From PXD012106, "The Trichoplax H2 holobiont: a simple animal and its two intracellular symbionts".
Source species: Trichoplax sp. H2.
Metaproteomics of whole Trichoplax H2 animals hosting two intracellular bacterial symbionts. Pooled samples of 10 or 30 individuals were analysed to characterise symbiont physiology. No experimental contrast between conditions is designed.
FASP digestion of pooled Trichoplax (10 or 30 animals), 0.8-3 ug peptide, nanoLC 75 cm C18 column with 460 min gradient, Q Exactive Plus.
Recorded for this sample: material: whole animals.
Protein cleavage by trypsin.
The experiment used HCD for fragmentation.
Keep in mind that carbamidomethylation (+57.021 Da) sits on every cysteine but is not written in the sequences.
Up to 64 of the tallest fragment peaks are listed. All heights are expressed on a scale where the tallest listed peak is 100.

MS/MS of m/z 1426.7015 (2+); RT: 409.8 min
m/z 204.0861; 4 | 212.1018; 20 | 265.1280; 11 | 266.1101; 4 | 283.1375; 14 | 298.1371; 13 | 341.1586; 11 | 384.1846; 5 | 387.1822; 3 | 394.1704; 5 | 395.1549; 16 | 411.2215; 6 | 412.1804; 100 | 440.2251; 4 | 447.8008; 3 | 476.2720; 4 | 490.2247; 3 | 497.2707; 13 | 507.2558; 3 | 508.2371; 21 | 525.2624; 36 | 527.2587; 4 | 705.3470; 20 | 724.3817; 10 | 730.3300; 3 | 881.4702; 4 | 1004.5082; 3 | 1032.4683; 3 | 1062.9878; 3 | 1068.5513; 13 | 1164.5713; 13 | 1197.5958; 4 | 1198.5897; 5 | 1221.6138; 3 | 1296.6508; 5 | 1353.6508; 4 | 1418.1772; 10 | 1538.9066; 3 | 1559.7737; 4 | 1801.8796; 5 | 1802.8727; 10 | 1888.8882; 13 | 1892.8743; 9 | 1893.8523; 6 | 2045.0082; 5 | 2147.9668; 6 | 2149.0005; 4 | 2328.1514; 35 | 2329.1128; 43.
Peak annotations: 212.1018: b2+; 265.1280: b3-H2O+; 266.1101: b3-NH3+; 283.1375: b3+; 298.1371: int(PAE); 341.1586: int(PWG); 384.1846: a4+; 394.1704: b4-H2O+; 395.1549: b4-NH3+; 411.2215: int(PAEI); 412.1804: b4+; 440.2251: int(PWGV); 476.2720: y4+; 497.2707: a5+; 507.2558: b5-H2O+; 508.2371: b5-NH3+; 525.2624: b5+; 527.2587: int(PWGVS); 724.3817: y6+; 1068.5513: y10+; 1164.5713: y22++; 1197.5958: y11+; 1296.6508: y12+; 1418.1772: precursor-NH3++; 1801.8796: y17+; 1802.8727: y17+ 13C; 1888.8882: y18+; 2045.0082: y20+; 2328.1514: y22+
Suggested sequence: NPAEIPWGVSGADYVVESTGVFTTLDK
Est. probability: 90%
Modifications: none
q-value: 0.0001
Protein match: Glyceraldehyde-3-phosphate dehydrogenase (TRIADDRAFT_64020, B3RZS0)
Residues: 79-105
Precursor neutral mass: 2851.388 Da
Residues the ladder does not order: N1-P2, P6-W7, G8-V9, G11-V15, S18-V21, F22-T23, T24-K27